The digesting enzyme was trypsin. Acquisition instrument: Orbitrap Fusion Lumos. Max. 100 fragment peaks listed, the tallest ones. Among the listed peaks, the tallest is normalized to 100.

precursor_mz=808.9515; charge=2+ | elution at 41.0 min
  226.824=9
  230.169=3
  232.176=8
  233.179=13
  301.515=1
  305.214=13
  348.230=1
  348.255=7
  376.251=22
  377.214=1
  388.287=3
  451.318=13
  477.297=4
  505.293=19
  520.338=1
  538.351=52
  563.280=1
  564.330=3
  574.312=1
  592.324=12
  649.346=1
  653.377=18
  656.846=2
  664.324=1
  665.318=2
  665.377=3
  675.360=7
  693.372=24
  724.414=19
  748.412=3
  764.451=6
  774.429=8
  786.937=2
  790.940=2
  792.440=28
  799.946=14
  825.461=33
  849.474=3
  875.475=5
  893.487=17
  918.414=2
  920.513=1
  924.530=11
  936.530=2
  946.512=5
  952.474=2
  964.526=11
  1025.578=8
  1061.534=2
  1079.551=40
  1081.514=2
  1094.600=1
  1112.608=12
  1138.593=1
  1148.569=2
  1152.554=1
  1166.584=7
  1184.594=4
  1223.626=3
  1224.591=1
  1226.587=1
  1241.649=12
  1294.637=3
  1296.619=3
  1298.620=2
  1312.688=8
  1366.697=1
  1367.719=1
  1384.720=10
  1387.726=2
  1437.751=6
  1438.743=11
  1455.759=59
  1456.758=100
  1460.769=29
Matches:
#1 [TMTpro]-AESTVTADSK[TMTpro]	99%
Chemical formula: C56[13C]14H119N13[15N]4O25
Precursor error: -1.8 ppm
Intensity explained: 58%
Bond coverage: 9 of 9
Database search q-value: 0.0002
What each peak is: y2 538.351, b8 1079.551, y5 825.461, b5 792.440, b4 693.372, b1 376.251, b2 505.293, y4 724.414, y3 653.377, b6 893.487, parent-18^2+ 799.946, cleaved tag 305.214, y1 451.318, y8 1112.608, y9 1241.649, b3 592.324, y6 924.530, b7 964.526, y7 1025.578, b5-18 774.429, b4-18 675.360, b9 1166.584, a1 348.255, b7-18 946.512, b6-18 875.475, a2 477.297, a4 665.377, a3 564.330, b8-18 1061.534, a7 936.530, b9-18 1148.569, a9 1138.593, y2-18 520.338, y8-18 1094.600, b3-18 574.312